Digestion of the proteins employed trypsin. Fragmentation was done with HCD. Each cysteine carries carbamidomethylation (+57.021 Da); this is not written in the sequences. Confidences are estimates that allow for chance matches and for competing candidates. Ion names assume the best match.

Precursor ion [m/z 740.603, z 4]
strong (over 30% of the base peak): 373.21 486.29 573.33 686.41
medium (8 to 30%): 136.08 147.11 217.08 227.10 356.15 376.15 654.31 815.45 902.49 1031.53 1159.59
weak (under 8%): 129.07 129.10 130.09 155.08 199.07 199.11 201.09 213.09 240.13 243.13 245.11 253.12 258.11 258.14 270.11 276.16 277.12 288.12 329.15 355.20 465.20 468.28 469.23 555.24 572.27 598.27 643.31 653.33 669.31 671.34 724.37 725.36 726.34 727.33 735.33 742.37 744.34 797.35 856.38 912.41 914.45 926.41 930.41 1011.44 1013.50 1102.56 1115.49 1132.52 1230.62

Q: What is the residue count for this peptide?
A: Number of residues: 28.

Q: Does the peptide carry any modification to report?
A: No, none.

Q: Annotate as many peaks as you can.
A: {"147.11": "y1", "276.16": "y2", "373.21": "y3", "486.29": "y4", "573.33": "y5", "686.41": "y6", "815.45": "y7", "902.49": "y8", "1031.53": "y9", "1102.56": "y10", "1159.59": "y11", "1230.62": "y12", "914.45": "y17²⁺", "572.27": "b5", "671.34": "b6", "742.37": "b7", "1132.52": "b11", "129.10": "y1-H2O", "130.09": "y1-NH3", "258.14": "y2-H2O", "355.20": "y3-H2O", "468.28": "y4-H2O", "240.13": "b2-NH3", "555.24": "b5-NH3", "653.33": "b6-H2O", "654.31": "b6-NH3", "724.37": "b7-H2O", "1115.49": "b11-NH3", "735.33": "b14-H2O²⁺", "129.07": "AG internal", "199.07": "TD-H2O internal", "199.11": "PE-CO internal", "201.09": "EA internal", "217.08": "TD internal", "227.10": "PE internal", "243.13": "EL internal", "258.11": "EAG internal", "270.11": "ATD-H2O internal", "288.12": "ATD internal", "329.15": "EAGA internal", "356.15": "PEE internal", "469.23": "PEEL internal", "598.27": "PEELE internal", "669.31": "PEELEA internal"}

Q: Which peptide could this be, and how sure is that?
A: QKEDAVATDSSPEELEAGAESELSLPEK (0.99)